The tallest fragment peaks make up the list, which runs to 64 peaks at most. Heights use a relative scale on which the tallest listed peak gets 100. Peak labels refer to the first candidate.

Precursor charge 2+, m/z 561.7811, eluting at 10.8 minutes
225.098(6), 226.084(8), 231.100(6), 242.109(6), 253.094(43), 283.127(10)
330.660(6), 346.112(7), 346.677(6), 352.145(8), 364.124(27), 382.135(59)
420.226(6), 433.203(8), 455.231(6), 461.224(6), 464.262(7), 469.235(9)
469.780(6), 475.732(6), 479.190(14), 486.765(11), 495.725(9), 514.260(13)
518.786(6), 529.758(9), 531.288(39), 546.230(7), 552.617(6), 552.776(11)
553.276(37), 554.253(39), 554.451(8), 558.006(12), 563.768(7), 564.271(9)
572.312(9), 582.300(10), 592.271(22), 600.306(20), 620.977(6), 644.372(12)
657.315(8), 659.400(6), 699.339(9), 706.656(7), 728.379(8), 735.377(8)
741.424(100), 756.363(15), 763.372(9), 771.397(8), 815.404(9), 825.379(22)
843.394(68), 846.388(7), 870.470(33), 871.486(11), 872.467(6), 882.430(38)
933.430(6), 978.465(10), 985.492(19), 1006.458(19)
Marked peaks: a2 at 225.098; b2 at 253.094; b3-H2O at 364.124; b3 at 382.135; b4 at 479.190; y5-NH3 at 514.260; y5 at 531.288; p-H2O++ at 552.776; b5 at 592.271; y6 at 644.372; y7 at 741.424; y8 at 870.470; y9 at 985.492
First choice: HDEPLPSATR
Confidence in the match: confident
Other contenders: n/a
Cleavages seen: 5 of 9 | Observed mass: 1121.548 Da | Peptide ends: one end was not made by the enzyme

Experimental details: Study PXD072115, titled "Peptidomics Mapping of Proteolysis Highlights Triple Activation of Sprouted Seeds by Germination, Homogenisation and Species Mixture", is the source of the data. The experiment used timsTOF Pro as its mass spectrometer.